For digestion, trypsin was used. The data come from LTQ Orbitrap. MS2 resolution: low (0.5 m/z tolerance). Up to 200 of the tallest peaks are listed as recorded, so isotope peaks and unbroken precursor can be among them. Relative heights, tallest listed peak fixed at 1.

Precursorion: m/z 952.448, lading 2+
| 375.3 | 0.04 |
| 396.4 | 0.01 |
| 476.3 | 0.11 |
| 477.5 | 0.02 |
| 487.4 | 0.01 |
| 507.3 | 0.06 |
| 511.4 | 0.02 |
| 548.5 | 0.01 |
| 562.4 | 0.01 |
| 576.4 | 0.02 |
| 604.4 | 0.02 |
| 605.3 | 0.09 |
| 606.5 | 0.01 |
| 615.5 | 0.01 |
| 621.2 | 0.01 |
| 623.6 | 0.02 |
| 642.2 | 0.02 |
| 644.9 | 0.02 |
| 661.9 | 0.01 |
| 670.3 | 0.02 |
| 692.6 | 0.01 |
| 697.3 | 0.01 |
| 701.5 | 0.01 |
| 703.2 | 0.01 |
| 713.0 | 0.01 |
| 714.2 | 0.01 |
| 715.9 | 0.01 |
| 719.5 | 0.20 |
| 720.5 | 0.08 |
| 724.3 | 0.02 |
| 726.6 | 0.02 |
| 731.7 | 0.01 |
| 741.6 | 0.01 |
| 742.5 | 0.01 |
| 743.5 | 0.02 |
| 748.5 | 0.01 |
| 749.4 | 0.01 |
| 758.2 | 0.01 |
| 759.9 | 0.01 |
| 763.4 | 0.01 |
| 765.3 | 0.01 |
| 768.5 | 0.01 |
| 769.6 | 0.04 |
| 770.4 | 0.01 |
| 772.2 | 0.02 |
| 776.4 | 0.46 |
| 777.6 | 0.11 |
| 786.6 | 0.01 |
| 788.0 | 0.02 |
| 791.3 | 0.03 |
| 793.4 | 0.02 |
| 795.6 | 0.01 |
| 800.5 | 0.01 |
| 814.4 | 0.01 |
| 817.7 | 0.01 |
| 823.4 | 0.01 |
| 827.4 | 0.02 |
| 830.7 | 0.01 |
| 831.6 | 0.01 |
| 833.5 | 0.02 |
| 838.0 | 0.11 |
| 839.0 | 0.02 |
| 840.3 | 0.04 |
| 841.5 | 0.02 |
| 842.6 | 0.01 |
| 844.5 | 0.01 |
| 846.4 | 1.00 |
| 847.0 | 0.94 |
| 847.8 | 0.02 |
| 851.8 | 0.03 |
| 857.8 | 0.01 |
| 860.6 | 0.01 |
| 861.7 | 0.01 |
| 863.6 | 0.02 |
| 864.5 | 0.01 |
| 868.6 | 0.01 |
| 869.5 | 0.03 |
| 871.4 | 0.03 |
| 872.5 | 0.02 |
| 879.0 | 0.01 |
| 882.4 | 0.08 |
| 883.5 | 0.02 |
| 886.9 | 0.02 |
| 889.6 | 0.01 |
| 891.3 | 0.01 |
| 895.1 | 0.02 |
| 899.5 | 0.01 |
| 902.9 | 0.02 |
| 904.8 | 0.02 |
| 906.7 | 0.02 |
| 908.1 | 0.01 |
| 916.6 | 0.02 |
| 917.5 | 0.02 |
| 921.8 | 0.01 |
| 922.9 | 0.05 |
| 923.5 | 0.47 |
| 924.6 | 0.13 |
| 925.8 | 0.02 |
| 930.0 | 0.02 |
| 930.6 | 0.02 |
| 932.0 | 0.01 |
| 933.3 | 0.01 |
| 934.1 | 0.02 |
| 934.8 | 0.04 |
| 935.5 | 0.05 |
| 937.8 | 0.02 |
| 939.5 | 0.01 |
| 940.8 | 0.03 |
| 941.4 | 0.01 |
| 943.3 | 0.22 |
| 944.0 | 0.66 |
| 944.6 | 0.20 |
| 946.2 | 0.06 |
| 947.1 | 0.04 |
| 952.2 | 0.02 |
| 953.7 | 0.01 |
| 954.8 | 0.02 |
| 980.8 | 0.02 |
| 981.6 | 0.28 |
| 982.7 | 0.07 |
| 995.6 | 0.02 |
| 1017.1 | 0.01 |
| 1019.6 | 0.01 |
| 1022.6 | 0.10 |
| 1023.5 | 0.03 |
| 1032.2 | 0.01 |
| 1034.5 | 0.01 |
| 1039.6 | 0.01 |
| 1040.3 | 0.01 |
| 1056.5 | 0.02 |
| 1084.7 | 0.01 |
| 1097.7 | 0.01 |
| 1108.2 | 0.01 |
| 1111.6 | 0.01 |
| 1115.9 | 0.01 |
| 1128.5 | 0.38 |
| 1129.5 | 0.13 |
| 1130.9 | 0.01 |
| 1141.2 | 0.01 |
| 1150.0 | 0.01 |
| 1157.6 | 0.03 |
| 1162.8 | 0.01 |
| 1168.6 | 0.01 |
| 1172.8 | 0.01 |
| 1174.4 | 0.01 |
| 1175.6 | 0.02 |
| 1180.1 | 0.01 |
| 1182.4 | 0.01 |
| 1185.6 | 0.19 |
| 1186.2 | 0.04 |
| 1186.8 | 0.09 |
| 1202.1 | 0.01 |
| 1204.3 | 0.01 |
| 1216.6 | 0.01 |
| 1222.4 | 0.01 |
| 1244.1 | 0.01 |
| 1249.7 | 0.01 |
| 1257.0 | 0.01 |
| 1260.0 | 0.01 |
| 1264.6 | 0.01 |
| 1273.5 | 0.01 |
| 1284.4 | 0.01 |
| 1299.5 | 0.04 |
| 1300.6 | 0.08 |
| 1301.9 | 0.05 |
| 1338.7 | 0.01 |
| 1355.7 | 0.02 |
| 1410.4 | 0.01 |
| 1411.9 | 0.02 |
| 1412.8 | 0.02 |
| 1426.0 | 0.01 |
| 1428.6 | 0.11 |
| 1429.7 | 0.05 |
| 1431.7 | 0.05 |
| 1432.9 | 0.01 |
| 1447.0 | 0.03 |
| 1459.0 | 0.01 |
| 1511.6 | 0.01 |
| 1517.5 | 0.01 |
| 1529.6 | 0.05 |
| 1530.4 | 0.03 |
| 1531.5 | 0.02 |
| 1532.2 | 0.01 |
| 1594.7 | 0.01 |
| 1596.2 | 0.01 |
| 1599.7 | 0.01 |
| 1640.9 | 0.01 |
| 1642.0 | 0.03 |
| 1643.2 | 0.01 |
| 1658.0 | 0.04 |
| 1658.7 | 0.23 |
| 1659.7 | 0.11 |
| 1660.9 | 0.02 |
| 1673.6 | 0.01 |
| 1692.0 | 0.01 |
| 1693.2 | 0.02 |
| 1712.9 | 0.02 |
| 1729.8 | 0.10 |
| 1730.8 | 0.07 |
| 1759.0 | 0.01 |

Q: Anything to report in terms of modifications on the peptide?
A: No modifications to list.

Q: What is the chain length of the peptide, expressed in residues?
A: A total of 16 residues.

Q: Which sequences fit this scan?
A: VLPYMDYVFGNETEAR [99%]

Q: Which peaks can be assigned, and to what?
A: y3 (375.3), y4 (476.3), y4 iso1 (477.5), y5 (605.3), y5 iso1 (606.5), y6 or b6 (719.5), y7 (776.4), y14++ (846.4), b7 (882.4), b7 iso1 (883.5), y15++ (902.9), y8 (923.5), y8 iso1 (924.6), parent-H2O++ (943.3), b8 (981.6), b8 iso1 (982.7), y9 (1022.6), y9 iso1 (1023.5), b9 (1128.5), b9 iso1 (1129.5), a10 (1157.6), y10 or b10 (1185.6), b11 (1299.5), y11 (1300.6), b12 (1428.6), b12 iso1 (1429.7), y12 (1431.7), b13 (1529.6), b14 (1658.7), b14 iso1 (1659.7), b15 (1729.8), b15 iso1 (1730.8)

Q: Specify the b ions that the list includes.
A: b7, b8, b9, b11, b12, b13, b14 and b15.

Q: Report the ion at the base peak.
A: The peak at m/z 846.4 is y14++: the last 14 residues (PYMDYVFGNETEAR), charge 2+.